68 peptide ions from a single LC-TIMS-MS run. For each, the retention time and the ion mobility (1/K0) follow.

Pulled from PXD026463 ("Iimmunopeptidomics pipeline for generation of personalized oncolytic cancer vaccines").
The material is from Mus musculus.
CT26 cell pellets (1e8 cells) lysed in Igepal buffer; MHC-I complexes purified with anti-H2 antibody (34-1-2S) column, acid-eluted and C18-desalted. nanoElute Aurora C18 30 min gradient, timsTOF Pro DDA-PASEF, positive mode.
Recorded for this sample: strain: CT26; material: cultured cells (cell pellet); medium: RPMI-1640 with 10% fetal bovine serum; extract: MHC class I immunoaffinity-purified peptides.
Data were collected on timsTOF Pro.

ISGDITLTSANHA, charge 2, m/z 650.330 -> 1/K0 0.964, RT 15.8 min
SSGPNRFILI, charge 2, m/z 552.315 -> 1/K0 0.898, RT 23.1 min
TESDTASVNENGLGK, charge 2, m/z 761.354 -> 1/K0 1.040, RT 11.9 min
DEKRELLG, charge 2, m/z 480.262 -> 1/K0 0.862, RT 10.5 min
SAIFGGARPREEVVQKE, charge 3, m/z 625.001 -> 1/K0 0.904, RT 12.9 min
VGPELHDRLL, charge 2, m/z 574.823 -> 1/K0 0.937, RT 16.8 min
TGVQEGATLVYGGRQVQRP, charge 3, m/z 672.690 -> 1/K0 0.998, RT 15.5 min
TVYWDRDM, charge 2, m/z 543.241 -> 1/K0 0.885, RT 17.8 min
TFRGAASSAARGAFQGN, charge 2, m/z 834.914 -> 1/K0 1.099, RT 12.6 min
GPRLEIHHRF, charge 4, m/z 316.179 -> 1/K0 0.689, RT 10.5 min
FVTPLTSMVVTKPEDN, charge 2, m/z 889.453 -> 1/K0 1.133, RT 24.3 min
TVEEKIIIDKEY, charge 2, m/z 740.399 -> 1/K0 1.064, RT 16.5 min
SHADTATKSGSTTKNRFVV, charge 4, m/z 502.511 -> 1/K0 0.845, RT 9.5 min
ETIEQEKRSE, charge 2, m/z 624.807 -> 1/K0 0.937, RT 10.0 min
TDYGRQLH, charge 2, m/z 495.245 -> 1/K0 0.843, RT 8.4 min
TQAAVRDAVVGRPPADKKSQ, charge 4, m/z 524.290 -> 1/K0 0.888, RT 9.6 min
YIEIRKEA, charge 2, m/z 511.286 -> 1/K0 0.876, RT 9.6 min
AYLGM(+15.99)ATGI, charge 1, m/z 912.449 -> 1/K0 1.100, RT 19.8 min
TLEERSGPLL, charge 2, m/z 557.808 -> 1/K0 0.900, RT 17.4 min
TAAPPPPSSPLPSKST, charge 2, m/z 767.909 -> 1/K0 1.050, RT 14.1 min
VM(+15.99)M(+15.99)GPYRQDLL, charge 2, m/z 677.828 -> 1/K0 0.980, RT 17.2 min
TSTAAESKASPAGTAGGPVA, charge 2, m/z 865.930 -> 1/K0 1.136, RT 11.6 min
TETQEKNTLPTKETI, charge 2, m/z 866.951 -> 1/K0 1.141, RT 12.7 min
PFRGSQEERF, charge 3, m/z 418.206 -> 1/K0 0.763, RT 12.4 min
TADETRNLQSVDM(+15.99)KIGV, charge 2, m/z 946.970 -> 1/K0 1.185, RT 17.2 min
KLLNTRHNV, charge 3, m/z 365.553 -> 1/K0 0.742, RT 1.5 min
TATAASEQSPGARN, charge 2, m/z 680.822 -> 1/K0 0.946, RT 3.5 min
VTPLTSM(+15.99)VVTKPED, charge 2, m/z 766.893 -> 1/K0 1.062, RT 16.6 min
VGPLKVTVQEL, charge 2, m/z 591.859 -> 1/K0 0.927, RT 21.4 min
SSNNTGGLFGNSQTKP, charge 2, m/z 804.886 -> 1/K0 1.054, RT 14.6 min
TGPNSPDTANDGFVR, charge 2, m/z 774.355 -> 1/K0 1.036, RT 13.9 min
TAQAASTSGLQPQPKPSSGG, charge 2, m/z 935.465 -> 1/K0 1.184, RT 11.6 min
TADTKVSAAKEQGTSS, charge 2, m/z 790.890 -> 1/K0 1.060, RT 3.2 min
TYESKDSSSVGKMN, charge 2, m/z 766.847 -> 1/K0 1.076, RT 9.3 min
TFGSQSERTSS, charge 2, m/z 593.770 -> 1/K0 0.899, RT 3.9 min
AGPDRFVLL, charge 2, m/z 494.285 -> 1/K0 0.866, RT 23.3 min
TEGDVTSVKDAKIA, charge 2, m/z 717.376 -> 1/K0 1.076, RT 13.1 min
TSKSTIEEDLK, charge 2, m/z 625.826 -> 1/K0 0.982, RT 10.4 min
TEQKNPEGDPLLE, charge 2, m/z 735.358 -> 1/K0 0.997, RT 16.7 min
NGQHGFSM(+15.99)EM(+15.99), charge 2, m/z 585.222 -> 1/K0 0.894, RT 8.7 min
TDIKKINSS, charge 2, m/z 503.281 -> 1/K0 0.875, RT 2.1 min
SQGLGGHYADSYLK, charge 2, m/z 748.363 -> 1/K0 1.087, RT 14.6 min
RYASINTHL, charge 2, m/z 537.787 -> 1/K0 0.933, RT 12.2 min
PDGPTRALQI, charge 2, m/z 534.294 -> 1/K0 0.893, RT 17.0 min
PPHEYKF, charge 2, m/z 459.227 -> 1/K0 0.814, RT 11.7 min
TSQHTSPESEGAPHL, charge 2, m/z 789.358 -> 1/K0 1.044, RT 11.1 min
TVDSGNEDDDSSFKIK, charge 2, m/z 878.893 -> 1/K0 1.137, RT 13.3 min
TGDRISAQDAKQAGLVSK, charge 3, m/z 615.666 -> 1/K0 0.918, RT 11.3 min
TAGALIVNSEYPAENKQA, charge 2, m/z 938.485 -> 1/K0 1.167, RT 17.3 min
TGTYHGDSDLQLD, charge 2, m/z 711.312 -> 1/K0 0.981, RT 15.9 min
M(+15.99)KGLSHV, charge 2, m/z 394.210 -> 1/K0 0.773, RT 8.4 min
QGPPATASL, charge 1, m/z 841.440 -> 1/K0 1.105, RT 15.3 min
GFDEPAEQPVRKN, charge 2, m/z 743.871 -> 1/K0 1.033, RT 14.6 min
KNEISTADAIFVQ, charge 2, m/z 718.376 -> 1/K0 1.023, RT 20.8 min
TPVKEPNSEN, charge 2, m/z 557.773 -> 1/K0 0.861, RT 7.7 min
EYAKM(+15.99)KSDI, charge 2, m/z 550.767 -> 1/K0 0.893, RT 3.4 min
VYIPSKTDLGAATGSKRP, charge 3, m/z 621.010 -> 1/K0 0.963, RT 14.1 min
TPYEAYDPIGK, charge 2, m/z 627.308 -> 1/K0 0.944, RT 17.6 min
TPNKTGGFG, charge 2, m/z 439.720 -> 1/K0 0.783, RT 3.8 min
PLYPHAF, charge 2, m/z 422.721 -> 1/K0 0.805, RT 21.3 min
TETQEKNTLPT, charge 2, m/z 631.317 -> 1/K0 0.946, RT 10.4 min
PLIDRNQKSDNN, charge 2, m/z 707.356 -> 1/K0 1.019, RT 13.7 min
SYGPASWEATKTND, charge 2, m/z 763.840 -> 1/K0 1.022, RT 15.6 min
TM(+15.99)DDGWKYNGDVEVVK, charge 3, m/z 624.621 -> 1/K0 0.916, RT 17.2 min
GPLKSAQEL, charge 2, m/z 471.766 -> 1/K0 0.838, RT 16.8 min
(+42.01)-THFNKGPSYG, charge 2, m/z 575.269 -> 1/K0 0.942, RT 12.1 min
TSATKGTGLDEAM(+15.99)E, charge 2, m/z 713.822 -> 1/K0 0.994, RT 10.7 min
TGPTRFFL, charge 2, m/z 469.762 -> 1/K0 0.835, RT 21.5 min